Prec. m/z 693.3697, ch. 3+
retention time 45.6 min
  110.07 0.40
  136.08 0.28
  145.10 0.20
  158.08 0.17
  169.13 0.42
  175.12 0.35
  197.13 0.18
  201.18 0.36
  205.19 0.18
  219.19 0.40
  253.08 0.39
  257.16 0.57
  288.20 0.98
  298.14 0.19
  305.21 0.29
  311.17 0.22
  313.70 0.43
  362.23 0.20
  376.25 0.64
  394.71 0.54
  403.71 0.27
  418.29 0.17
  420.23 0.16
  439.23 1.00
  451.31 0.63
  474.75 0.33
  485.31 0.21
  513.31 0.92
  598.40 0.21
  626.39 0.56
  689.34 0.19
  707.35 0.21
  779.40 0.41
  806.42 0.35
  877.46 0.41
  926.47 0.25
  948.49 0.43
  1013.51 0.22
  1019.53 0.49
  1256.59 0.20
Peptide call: [+304.2054]-AHLPVNESFGFTADLR (99%)
Chemical formula: C87[13C]7H144N25[15N]O27
Monoisotopic mass: 2077.0899 Da
Explained intensity: 49%
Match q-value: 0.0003
Source protein: Elongation factor 2 (C7M84_017234, A0A423SKS4)
Protein positions: 774-789
Neutral mass: 2077.087 Da
Stretches of unproven order: N6-E7, G10-D14
Peak assignments: 175.12 -> y1; 288.20 -> y2; 779.40 -> y7; 926.47 -> y8; 1013.51 -> y9; 1256.59 -> y11; 376.25 -> b1; 513.31 -> b2; 257.16 -> b2++; 626.39 -> b3; 313.70 -> b3++; 362.23 -> b4++; 485.31 -> a2; 598.40 -> a3; 169.13 -> internal PV-CO; 197.13 -> internal PV; 311.17 -> internal PVN; 110.07 -> immonium H

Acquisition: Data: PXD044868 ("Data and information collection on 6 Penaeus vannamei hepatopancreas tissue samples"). The sample was taken from Penaeus vannamei. Sample details: material: hepatopancreas; treatment: white spot syndrome virus infection; time: 12 h post infection. Proteins were subjected to digestion with trypsin. Mass spectrometer used: Q Exactive HF.